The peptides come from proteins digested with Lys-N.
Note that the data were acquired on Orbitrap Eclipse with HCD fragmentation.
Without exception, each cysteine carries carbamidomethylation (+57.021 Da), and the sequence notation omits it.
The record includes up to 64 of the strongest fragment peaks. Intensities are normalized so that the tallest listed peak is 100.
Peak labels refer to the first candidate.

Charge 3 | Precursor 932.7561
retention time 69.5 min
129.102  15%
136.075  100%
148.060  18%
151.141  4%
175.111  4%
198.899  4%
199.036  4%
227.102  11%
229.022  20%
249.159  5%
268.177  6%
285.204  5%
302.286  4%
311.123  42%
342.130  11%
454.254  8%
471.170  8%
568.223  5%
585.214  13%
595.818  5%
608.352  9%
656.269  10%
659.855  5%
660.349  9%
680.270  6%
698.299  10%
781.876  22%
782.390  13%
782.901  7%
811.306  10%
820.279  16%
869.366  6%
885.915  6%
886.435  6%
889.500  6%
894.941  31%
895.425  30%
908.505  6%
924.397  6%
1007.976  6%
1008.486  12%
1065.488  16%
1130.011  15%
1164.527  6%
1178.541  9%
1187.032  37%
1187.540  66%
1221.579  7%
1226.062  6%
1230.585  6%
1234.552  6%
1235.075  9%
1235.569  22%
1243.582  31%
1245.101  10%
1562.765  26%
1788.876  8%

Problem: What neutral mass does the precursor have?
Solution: From (m/z − 1.00728) × 3 we get 2795.246 Da.

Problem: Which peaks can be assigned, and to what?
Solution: immonium Y 136.075, b20++ isotope 1187.540, y2 311.123, b20++ 1187.032, b15++ 894.941, b21++ 1243.582, b13 1562.765, b21-NH3++ isotope 1235.569, b13++ 781.876, y1 148.060, b18++ 1065.488, b19++ 1130.011, int(PEDEN) 585.214, b17++ isotope 1008.486, int(PE) 227.102, int(EDP) 342.130, int(PWQED) 656.269, int(PEDENL) 698.299, b5 608.352, b20-NH3++ 1178.541, b21-NH3++ 1235.075, b15 1788.876, b8++ 454.254, int(EDPE) 471.170, b2-NH3 268.177, b15-NH3++ 886.435, b8-H2O 889.500, b17++ 1007.976, b15-H2O++ 885.915, b21-H2O++ 1234.552, b11++ 659.855, int(PEPED) 568.223, b10++ 595.818, b2 285.204

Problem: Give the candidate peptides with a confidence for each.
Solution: KRPPEPTTPWQEDPEPEDENLYE - 99%

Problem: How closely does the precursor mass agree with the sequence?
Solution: Error in ppm: -3.5 (calculated m/z 932.7594).

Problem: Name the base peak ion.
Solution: m/z 136.075 is identified as immonium Y, representing the immonium ion of tyrosine.

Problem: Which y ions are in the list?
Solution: y1 and y2.

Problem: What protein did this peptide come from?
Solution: NADH dehydrogenase [ubiquinone] 1 beta subcomplex subunit 11, mitochondrial (NDUFB11, Q9NX14), residues 46 to 68.